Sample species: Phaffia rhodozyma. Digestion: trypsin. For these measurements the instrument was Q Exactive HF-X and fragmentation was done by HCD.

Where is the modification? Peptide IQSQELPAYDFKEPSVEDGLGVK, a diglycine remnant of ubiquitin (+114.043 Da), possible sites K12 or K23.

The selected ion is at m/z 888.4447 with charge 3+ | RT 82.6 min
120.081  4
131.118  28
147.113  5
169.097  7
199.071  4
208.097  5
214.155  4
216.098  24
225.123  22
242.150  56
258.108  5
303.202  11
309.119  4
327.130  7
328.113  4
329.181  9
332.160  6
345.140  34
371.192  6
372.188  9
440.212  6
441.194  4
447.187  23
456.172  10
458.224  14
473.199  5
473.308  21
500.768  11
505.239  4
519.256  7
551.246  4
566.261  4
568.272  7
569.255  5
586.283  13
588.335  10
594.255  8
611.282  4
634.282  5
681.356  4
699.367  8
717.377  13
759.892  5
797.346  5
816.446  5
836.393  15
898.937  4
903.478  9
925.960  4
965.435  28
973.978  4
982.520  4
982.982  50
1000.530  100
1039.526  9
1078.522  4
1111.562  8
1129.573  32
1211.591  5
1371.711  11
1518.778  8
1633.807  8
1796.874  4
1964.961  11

Site = K12; peptide = IQSQELPAYDFK[GG]EPSVEDGLGVK. For y5+ at 473.308, y10+ at 1000.530 and y11+ at 1129.573, K12 gives a match and placement on K23 gives none.

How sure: 0.98
Labelled peaks: 120.08 -> F immonium; 147.11 -> y1+; 169.10 -> int PA; 214.16 -> a2+; 216.10 -> int QS; 225.12 -> b2-NH3+; 242.15 -> b2+; 258.11 -> int QE; 303.20 -> y3+; 327.13 -> int SQE-H2O; 329.18 -> b3+; 332.16 -> int PAY; 345.14 -> int SQE; 371.19 -> int QEL; 372.19 -> int K[GG]E; 440.21 -> b4-NH3+; 447.19 -> int PAYD; 458.22 -> int SQEL; 473.20 -> int QSQE; 473.31 -> y5+; 500.77 -> y10++; 505.24 -> int DFK[GG]; 519.26 -> int FK[GG]E; 568.27 -> b5-H2O+; 569.26 -> b5-NH3+; 586.28 -> b5+; 588.34 -> y6+; 594.26 -> int PAYDF; 634.28 -> int DFK[GG]E; 681.36 -> b6-H2O+; 699.37 -> b6+; 717.38 -> y7+; 759.89 -> y13++; 816.45 -> y8+; 836.39 -> int PAYDFK[GG]; 898.94 -> y15++; 903.48 -> y9+; 973.98 -> b16++; 982.52 -> y10-H2O+; 982.98 -> y17++; 1000.53 -> y10+; 1039.53 -> y18++; 1111.56 -> y11-H2O+; 1129.57 -> y11+; 1211.59 -> y21++; 1371.71 -> y12+; 1518.78 -> y13+; 1633.81 -> y14+; 1796.87 -> y15+; 1964.96 -> y17+